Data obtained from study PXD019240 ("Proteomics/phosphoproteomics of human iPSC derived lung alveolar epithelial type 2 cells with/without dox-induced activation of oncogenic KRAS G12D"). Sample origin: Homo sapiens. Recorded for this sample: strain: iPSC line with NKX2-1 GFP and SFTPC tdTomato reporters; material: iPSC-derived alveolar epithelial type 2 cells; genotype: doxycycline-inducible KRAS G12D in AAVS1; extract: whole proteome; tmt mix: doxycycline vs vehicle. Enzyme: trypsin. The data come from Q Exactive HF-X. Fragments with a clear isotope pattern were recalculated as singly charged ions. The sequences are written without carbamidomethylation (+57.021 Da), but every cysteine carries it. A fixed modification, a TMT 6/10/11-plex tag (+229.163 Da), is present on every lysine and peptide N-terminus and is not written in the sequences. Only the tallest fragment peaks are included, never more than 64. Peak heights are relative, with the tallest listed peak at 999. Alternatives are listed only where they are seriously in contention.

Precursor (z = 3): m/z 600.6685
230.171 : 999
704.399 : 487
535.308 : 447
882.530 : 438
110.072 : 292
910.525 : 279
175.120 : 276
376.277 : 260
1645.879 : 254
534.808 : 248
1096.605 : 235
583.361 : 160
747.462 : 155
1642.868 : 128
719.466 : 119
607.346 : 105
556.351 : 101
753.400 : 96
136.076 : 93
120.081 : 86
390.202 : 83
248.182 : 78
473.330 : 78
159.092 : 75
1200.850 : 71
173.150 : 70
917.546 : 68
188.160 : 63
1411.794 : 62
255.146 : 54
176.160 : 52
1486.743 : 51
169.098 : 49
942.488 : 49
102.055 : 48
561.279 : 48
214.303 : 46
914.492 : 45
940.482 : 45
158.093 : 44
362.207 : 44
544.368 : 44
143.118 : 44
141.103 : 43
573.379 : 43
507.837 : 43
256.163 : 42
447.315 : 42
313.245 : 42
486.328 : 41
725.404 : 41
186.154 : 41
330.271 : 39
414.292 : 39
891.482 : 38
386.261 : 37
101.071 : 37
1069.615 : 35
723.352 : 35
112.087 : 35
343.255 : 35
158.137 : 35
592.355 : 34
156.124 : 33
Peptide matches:
* CKYWPACK, very strong
Molecular formula: C74[13C]12H133N16[15N]3O18S2 | Monoisotopic mass: 1798.9831 Da | Cleavages seen: 6 of 7 | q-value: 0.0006 | Protein's organism: Homo sapiens | Precursor neutral mass: 1798.984 Da | Residues the ladder does not order: A6-C7
Peak annotations:
230.171 : 999 <intact tag>
704.399 : 487 <y(4)>
535.308 : 447 <unknown>
882.530 : 438 <a(3)>
110.072 : 292 <unknown>
910.525 : 279 <b(3)>
175.120 : 276 <unknown>
376.277 : 260 <y(1)>
1645.879 : 254 <unknown>
534.808 : 248 <unknown>
1096.605 : 235 <b(4)>
583.361 : 160 <unknown>
747.462 : 155 <b(2)>
1642.868 : 128 <unknown>
719.466 : 119 <a(2)>
607.346 : 105 <y(3)>
556.351 : 101 <unknown>
753.400 : 96 <unknown>
136.076 : 93 <imm(Y)>
120.081 : 86 <unknown>
390.202 : 83 <b(1)>
248.182 : 78 <unknown>
473.330 : 78 <unknown>
159.092 : 75 <imm(W)>
1200.850 : 71 <unknown>
173.150 : 70 <unknown>
917.546 : 68 <unknown>
188.160 : 63 <unknown>
1411.794 : 62 <unknown>
255.146 : 54 <unknown>
176.160 : 52 <unknown>
1486.743 : 51 <unknown>
169.098 : 49 <unknown>
942.488 : 49 <unknown>
102.055 : 48 <unknown>
561.279 : 48 <unknown>
214.303 : 46 <unknown>
914.492 : 45 <unknown>
940.482 : 45 <unknown>
158.093 : 44 <unknown>
362.207 : 44 <a(1)>
544.368 : 44 <unknown>
143.118 : 44 <unknown>
141.103 : 43 <unknown>
573.379 : 43 <unknown>
507.837 : 43 <unknown>
256.163 : 42 <unknown>
447.315 : 42 <unknown>
313.245 : 42 <unknown>
486.328 : 41 <unknown>
725.404 : 41 <unknown>
186.154 : 41 <unknown>
330.271 : 39 <unknown>
414.292 : 39 <unknown>
891.482 : 38 <unknown>
386.261 : 37 <unknown>
101.071 : 37 <unknown>
1069.615 : 35 <unknown>
723.352 : 35 <unknown>
112.087 : 35 <unknown>
343.255 : 35 <unknown>
158.137 : 35 <unknown>
592.355 : 34 <unknown>
156.124 : 33 <unknown>